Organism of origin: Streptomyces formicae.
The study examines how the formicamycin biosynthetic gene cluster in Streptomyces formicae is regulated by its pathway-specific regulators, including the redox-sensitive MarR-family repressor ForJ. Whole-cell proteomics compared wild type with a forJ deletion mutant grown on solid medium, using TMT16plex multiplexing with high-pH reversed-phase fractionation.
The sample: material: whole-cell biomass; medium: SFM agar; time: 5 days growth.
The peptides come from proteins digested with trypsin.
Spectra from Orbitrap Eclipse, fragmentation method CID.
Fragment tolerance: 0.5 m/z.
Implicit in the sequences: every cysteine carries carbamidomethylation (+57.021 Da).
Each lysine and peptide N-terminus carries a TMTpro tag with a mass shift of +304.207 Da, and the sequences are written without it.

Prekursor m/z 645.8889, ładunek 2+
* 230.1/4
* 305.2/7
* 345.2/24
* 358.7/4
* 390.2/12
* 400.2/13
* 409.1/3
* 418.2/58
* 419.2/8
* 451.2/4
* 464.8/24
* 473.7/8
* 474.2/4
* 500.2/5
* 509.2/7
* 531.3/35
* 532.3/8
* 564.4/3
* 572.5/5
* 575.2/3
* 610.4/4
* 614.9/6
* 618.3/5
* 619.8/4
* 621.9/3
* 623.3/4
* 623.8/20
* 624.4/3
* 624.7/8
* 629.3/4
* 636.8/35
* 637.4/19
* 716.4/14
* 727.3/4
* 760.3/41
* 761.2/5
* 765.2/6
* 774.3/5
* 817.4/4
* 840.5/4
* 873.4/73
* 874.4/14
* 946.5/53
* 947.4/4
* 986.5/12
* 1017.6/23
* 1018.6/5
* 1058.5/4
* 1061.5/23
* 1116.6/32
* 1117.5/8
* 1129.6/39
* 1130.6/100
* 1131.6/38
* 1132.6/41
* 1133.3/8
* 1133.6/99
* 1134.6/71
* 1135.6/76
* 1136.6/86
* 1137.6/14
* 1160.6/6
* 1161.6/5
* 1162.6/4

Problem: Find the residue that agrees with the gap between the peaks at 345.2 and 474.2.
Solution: A gap of 129.0 fits glutamate (E), residue mass 129.0.

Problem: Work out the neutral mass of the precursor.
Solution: Take the m/z, subtract 1.00728, multiply what remains by 2, and you get 1289.763 Da.

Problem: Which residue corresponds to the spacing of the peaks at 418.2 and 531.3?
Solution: A gap of 113.1 fits leucine or isoleucine (L/I), residue mass 113.1.

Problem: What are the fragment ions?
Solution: y3 +AVR = 345.2; y4 +E = 474.2; y5 +T = 575.2; y7 +GQ = 760.3; y8 +I = 873.4; b1 +L = 418.2; b2 +I = 531.3; b4 +GQ = 716.4; b5 +T = 817.4; b6 +E = 946.5; b7 +A = 1017.6; b8 +V = 1116.6; a1 = 390.2; parent-H2O++ = 636.8; b1 M+1 = 419.2; b2 M+1 = 532.3; y7 M+1 = 761.2; y8 M+1 = 874.4; b6 M+1 = 947.4; b7 M+1 = 1018.6; b8 M+1 = 1117.5

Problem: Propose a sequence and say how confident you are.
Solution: LIGQTEAVR
How sure: 99%

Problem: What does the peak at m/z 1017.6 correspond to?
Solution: The ion at m/z 1017.6 is b7, corresponding to the first 7 residues (LIGQTEA), charge 1+.

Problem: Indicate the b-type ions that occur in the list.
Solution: b1, b2, b4, b5, b6, b7 and b8.

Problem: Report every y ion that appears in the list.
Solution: y3, y4, y5, y7 and y8.